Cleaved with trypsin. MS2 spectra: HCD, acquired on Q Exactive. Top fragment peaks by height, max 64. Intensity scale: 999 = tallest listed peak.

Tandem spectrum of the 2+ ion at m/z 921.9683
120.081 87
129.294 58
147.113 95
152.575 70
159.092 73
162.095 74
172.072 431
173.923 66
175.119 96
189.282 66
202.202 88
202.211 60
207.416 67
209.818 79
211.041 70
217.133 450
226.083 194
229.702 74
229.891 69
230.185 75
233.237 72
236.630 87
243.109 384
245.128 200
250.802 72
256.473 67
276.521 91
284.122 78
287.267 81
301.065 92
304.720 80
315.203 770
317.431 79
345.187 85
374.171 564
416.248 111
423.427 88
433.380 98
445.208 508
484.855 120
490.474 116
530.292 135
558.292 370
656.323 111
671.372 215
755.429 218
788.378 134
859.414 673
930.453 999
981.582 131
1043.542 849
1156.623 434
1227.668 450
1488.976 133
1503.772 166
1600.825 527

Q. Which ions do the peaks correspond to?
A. 120.081 = immonium F, 147.113 = y1+, 172.072 = b2+, 217.133 = int. PF-CO, 226.083 = b3-NH3+, 243.109 = b3+, 245.128 = int. PF, 315.203 = y3+, 374.171 = int. PFE, 416.248 = y4+, 445.208 = int. APFE, 558.292 = int. PFEAL, 656.323 = y6-NH3+, 671.372 = int. PFEALL, 788.378 = y7+, 859.414 = y8+, 930.453 = y9+, 1043.542 = y10+, 1156.623 = y11+, 1227.668 = y12+, 1503.772 = y14+, 1600.825 = y15+

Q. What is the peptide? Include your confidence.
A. NGAPFEALLAADQETPAK
ID confidence: 0.99

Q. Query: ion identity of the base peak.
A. What appears at m/z 930.453 is y9+, namely the last 9 residues (AADQETPAK), charge 1+.

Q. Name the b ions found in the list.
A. b2 and b3.

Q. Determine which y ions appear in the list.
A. y1, y3, y4, y7, y8, y9, y10, y11, y12, y14 and y15.

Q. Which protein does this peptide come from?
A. Molybdate ABC transporter substrate-binding protein (THSYN_09650, A0A2K8U6M3), residues 68 to 85.